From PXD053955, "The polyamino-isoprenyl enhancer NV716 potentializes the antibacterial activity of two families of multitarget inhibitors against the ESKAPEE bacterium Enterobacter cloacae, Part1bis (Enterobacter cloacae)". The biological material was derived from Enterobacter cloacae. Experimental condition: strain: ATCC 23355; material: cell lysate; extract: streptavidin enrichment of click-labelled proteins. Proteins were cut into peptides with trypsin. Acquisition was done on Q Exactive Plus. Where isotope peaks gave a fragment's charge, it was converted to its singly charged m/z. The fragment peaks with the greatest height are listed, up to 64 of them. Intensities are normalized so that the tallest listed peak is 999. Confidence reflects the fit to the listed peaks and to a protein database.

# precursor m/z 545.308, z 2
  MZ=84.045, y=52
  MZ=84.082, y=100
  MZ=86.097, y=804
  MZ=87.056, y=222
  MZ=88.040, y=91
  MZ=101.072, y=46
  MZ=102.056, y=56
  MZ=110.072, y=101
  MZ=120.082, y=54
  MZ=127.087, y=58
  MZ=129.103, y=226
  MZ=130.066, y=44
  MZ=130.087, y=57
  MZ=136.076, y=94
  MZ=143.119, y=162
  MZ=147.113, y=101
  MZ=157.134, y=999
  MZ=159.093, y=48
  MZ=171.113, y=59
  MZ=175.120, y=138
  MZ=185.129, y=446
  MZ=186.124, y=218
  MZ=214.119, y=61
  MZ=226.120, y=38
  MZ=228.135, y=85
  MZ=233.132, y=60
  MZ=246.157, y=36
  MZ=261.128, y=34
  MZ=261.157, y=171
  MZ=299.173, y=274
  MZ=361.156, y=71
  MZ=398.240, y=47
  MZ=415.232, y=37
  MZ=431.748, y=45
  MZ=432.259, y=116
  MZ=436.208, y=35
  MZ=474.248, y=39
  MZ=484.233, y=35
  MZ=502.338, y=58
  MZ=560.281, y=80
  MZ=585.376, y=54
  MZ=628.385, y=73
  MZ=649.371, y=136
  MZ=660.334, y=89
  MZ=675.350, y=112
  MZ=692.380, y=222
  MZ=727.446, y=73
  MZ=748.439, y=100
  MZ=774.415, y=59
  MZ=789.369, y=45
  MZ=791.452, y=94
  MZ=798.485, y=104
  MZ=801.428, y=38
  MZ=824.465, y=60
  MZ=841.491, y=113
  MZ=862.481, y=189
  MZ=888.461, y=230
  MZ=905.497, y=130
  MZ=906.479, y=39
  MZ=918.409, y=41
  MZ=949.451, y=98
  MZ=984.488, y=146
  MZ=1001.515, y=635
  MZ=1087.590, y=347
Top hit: ALNVM[Oxidation]LK[Carbamyl]NK (highly likely)
Molecular formula: C46H84N14O14S
Monoisotopic mass: 1088.6012 Da
Intensity explained: 60%
Bonds covered: 6 of 8
Peaks accounted for:
147.11	y1 +K
261.16	y2 +N
432.26	y3 +K[Carbamyl]
692.38	y5 +M[Oxidation]L
791.45	y6 +V
905.50	y7 +N
185.13	b2 +AL
299.17	b3 +N
398.24	b4 +V
415.23	b7^2 +M[Oxidation]LK[Carbamyl]
129.10	y1-H2O
130.09	y1-NH3
628.39	y5-CH4SO
675.35	y5-NH3
727.45	y6-CH4SO
774.42	y6-NH3
841.49	y7-CH4SO
888.46	y7-NH3
157.13	a2
186.12	internal-NV-CO
214.12	internal-NV
228.14	internal-LN
233.13	internal-M[Oxidation]L-CO
261.13	internal-M[Oxidation]L
361.16	internal-NVM[Oxidation]
84.08	immonium K-NH3
86.10	immonium L/I
87.06	immonium N